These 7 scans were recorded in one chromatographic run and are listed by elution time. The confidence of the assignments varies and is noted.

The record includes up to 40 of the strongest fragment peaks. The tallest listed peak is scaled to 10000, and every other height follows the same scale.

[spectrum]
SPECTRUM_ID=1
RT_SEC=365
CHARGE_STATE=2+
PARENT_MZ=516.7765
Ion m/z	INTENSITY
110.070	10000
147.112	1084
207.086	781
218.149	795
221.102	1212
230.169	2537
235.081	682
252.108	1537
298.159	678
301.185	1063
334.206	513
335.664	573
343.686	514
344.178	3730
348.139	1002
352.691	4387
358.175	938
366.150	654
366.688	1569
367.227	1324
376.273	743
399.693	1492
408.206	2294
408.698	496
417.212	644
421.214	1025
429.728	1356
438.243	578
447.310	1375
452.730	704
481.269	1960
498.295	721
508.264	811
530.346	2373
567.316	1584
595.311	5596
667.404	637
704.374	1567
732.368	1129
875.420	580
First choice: no confident match

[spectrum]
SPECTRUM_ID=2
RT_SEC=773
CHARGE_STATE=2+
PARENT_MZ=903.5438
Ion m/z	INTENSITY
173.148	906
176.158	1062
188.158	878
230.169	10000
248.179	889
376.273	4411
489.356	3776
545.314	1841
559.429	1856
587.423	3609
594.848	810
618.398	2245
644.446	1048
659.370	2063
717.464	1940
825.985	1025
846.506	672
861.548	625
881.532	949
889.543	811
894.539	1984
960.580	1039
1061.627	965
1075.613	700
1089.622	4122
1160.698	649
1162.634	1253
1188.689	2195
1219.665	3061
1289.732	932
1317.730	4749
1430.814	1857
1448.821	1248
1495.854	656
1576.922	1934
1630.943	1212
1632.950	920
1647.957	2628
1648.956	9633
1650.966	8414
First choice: no peptide assigned

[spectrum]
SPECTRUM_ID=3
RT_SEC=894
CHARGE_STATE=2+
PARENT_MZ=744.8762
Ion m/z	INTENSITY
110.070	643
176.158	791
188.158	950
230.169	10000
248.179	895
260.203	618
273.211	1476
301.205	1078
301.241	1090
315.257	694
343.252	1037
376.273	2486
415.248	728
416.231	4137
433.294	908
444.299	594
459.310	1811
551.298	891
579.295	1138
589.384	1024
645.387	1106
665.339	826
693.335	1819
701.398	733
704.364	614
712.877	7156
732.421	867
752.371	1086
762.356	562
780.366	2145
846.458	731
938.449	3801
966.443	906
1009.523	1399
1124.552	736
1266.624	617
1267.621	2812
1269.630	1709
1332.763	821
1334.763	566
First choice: [+229.1629]-ADYNSWM[+15.9949]K[+229.1629], probability 0.99
Mods: a TMT 6/10/11-plex tag on the N-terminus, oxidation on M7 and a TMT 6/10/11-plex tag on K8 | Order taken from the database: none
Fragment matches: 230.169 intact tag | 273.211 a1 | 301.205 b1 | 376.273 y1 | 416.231 b2 | 459.310 y2-CH4SO | 551.298 a3 | 579.295 b3 | 645.387 y3-CH4SO | 665.339 a4 | 693.335 b4 | 712.877 prec-CH4SO(2+) | 732.421 y4-CH4SO | 752.371 a5 | 762.356 b5-H2O | 780.366 b5 | 846.458 y5-CH4SO | 938.449 a6 | 966.443 b6 | 1009.523 y6-CH4SO | 1124.552 y7-CH4SO

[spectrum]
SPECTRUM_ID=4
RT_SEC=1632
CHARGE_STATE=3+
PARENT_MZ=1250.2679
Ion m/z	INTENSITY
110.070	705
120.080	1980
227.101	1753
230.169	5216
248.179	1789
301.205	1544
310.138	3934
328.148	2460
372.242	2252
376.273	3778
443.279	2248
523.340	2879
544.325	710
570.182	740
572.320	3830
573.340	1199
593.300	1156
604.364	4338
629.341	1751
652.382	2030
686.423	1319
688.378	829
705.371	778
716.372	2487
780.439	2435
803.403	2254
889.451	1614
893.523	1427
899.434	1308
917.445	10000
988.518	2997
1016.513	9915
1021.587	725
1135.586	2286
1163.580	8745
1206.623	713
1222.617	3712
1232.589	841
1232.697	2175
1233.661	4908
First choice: [+229.1629]-LTEIPSVLGEELPAC[+57.0215]GQHYWETTVTDSPAYR, probability 0.60
Fragment matches: 110.070 H immonium | 230.169 intact tag | 573.340 b3 | 593.300 y5 | 686.423 b4

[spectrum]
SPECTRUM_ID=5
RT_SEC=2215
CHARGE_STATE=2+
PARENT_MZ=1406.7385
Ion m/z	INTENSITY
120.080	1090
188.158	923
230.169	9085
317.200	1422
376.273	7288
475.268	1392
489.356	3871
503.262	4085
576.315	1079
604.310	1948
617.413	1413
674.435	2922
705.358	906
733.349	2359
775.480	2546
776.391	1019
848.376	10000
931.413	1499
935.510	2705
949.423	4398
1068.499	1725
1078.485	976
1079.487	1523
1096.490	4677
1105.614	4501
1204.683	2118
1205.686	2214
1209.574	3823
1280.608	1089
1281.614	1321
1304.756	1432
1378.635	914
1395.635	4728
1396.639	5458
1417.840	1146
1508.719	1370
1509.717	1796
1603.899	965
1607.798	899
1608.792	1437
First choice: unknown

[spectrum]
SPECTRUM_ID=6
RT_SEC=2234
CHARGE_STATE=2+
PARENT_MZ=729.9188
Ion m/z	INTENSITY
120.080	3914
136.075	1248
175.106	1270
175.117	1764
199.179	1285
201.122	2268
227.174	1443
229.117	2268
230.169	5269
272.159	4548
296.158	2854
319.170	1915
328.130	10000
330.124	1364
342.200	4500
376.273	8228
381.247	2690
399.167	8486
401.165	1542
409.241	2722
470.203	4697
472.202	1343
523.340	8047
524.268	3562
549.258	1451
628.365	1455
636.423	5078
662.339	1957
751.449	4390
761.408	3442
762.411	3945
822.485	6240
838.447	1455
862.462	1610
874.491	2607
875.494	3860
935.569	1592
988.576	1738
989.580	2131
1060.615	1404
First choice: none found

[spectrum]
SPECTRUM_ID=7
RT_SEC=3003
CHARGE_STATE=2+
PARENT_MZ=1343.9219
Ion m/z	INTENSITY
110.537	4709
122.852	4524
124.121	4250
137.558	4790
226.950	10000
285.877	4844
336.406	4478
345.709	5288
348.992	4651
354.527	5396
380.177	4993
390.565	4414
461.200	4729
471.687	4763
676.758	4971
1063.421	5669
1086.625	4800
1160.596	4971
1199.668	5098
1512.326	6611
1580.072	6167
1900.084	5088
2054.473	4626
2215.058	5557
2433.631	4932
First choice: unidentified

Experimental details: Protein digestion was performed with trypsin. Fragmented by HCD.